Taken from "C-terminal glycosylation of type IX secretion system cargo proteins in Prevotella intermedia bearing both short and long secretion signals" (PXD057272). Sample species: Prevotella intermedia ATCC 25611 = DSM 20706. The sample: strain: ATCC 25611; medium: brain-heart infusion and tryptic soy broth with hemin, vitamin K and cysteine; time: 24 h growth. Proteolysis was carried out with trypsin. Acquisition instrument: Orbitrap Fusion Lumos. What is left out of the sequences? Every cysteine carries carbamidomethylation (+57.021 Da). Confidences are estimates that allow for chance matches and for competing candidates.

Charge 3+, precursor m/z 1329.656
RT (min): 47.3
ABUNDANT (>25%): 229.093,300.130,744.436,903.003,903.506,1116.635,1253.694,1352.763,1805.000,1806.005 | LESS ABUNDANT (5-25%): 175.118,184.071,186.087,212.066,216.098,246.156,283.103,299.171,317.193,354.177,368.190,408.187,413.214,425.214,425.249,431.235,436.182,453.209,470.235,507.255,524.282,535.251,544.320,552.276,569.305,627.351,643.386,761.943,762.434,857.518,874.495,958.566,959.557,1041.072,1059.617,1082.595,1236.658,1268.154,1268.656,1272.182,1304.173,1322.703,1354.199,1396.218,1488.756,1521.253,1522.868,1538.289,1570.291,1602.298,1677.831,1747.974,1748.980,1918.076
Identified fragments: 1116.635 = y11+ | 1253.694 = y12+ | 1806.005 = y18+ isotope | 1805.000 = y18+ | 903.506 = y18++ isotope | 1352.763 = y13+ | 903.003 = y18++ | 744.436 = y7+ | 436.182 = int SQYG | 958.566 = y9+ | 1748.980 = y17+ isotope | 453.209 = b5-H2O+ | 1522.868 = y15+ | 544.320 = y5+ | 1236.658 = y12-NH3+ | 175.118 = y1+ | 431.235 = y4+ | 874.495 = y17++ | 1268.656 = y24++ isotope | 283.103 = b3-H2O+ | 212.066 = b2-H2O+ | 1059.617 = y10+ | 552.276 = b6-H2O+ | 1747.974 = y17+ | 857.518 = y8+ | 643.386 = y6+ | 627.351 = y12++ | 216.098 = int SQ | 317.193 = y3+ | 1041.072 = y20++ | 186.087 = int NA | 1268.154 = y24++ | 299.171 = int NAL | 246.156 = y2+ | 1918.076 = y19+ | 1354.199 = y26++ | 761.943 = y15++
Possible peptides:
1. DNALGVSQYGQM(+15.99)TAGSYM(+15.99)YIGPQGIVHGTTITVLNAAR [0.99]
Elemental formula: C172H272N48O57S2; Explained intensity: 65%; Organism: Prevotella intermedia; Precursor neutral mass: 3985.946 Da; Order taken from the database: D1-M12, T13-A14, G15-M18, P22-Q23, G24-I25